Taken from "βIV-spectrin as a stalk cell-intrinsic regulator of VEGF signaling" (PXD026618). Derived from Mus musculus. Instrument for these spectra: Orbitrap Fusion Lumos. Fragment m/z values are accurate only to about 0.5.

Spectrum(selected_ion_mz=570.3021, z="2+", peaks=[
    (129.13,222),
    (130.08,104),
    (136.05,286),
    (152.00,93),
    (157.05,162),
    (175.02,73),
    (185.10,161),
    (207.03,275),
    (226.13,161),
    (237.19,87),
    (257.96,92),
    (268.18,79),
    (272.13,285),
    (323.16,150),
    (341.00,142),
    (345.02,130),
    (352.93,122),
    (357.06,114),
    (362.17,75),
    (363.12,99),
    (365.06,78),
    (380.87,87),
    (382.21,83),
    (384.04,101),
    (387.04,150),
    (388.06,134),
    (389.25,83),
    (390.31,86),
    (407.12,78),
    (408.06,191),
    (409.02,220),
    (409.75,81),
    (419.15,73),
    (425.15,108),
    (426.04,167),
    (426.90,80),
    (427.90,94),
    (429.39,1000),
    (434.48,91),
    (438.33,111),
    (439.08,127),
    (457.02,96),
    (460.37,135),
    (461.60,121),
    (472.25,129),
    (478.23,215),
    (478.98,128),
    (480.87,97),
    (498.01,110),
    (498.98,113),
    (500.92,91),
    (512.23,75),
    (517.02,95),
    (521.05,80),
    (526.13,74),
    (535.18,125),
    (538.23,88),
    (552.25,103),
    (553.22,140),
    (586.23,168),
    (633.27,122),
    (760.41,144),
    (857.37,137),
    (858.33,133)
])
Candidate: LAPPKS[Phospho]PPPR, probability 99%
Modifications: phosphorylation on S6
Matched intensity: 29%
Backbone bonds with an ion: 4 of 9
Explained peaks:
157.05,a(2)+ or y(1)-H2O+
175.02,y(1)+
185.10,b(2)+
268.18,y(5)-H3PO4++
272.13,y(2)+
362.17,b(4)-NH3+
429.39,y(8)-H3PO4++
478.23,y(8)++
535.18,y(5)-H3PO4+
633.27,y(5)+
760.41,y(7)-H3PO4+
857.37,y(8)-H3PO4+